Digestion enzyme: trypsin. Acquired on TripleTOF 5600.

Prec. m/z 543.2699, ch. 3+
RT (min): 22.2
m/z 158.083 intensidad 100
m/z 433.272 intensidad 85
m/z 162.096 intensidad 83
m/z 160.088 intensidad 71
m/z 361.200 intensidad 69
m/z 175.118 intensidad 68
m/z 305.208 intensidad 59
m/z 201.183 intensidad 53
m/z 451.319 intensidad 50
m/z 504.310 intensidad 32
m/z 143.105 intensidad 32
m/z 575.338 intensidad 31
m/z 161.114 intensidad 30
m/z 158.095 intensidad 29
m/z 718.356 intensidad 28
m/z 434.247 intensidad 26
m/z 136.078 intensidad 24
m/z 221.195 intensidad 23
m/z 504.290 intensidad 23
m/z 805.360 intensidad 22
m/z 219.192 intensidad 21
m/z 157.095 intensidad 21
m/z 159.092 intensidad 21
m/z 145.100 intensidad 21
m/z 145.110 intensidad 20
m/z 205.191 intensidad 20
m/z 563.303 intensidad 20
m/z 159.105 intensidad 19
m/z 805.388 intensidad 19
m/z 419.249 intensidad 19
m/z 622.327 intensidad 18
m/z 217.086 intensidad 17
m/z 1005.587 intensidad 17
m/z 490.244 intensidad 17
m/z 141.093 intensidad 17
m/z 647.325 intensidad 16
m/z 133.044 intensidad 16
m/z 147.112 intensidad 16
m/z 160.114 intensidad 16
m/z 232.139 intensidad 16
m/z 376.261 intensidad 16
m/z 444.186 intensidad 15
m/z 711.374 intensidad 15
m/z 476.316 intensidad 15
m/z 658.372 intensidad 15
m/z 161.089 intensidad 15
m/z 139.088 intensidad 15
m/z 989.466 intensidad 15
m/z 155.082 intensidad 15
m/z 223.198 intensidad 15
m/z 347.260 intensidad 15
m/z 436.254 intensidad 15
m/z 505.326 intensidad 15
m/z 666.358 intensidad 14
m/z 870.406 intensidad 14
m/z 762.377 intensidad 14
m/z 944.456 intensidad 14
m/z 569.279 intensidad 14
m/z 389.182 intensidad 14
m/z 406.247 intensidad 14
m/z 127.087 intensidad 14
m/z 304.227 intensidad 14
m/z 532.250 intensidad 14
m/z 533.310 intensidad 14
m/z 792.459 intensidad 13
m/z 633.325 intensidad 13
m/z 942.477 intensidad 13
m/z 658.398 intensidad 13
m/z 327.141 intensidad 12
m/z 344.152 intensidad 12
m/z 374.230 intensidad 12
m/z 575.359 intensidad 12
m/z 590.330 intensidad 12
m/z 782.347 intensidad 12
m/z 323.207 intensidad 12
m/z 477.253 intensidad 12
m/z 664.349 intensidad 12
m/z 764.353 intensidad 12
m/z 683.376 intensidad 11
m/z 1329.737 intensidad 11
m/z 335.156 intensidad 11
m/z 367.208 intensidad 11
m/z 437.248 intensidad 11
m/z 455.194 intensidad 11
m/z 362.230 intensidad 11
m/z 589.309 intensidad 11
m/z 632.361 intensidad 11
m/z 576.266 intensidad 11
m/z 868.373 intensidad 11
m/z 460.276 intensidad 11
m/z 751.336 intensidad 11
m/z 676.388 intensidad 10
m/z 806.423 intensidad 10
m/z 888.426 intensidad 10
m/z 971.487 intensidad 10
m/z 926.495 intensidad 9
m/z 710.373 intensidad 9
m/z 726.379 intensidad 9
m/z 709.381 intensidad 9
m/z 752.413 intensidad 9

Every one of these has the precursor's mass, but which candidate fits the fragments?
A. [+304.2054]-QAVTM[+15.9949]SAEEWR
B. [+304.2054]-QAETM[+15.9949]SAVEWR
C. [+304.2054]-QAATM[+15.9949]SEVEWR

[+304.2054]-QAATM[+15.9949]SEVEWR, labeled C. Count of matched b and y ions: 6 for A, 6 for B and 10 for C.

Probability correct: 0.99
Identified fragments: 175.118 [y(1)], 361.200 [y(2)], 490.244 [y(3)], 589.309 [y(4)], 718.356 [y(5)], 805.388 [y(6)], 433.272 [b(1)], 504.310 [b(2)], 575.338 [b(3)], 676.388 [b(4)], 158.095 [y(1)-NH3], 888.426 [y(7)-CH4SO], 989.466 [y(8)-CH4SO], 658.372 [b(4)-H2O], 476.316 [a(2)], 159.092 [W immonium]